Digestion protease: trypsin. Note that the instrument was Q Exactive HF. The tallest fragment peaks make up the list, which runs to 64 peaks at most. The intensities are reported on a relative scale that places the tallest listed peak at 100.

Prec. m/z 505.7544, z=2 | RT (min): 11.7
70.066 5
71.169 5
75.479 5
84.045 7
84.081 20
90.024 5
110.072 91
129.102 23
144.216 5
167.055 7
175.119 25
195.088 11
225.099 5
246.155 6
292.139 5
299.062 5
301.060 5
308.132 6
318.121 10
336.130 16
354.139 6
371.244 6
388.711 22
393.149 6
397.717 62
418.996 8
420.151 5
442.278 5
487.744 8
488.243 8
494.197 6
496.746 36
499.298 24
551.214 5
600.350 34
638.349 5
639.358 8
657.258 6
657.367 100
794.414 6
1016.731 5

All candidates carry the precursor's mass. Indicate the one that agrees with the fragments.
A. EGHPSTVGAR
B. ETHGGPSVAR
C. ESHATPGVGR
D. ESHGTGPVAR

D, which is ESHGTGPVAR. b and y ions with a match: 2 for A, 2 for B, 5 for C and 9 for D.

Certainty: almost certain, 99%
Fragment assignments: 70.066: imm P, 84.045: imm E-H2O, 110.072: imm H, 175.119: y1, 195.088: internal HG, 225.099: internal SH, 246.155: y2, 336.130: b3-H2O, 354.139: b3, 388.711: y8-H2O++, 393.149: b4-H2O, 397.717: y8++, 442.278: y4, 494.197: b5-H2O, 496.746: precursor-H2O++, 499.298: y5, 551.214: b6-H2O, 600.350: y6, 639.358: y7-H2O, 657.367: y7, 794.414: y8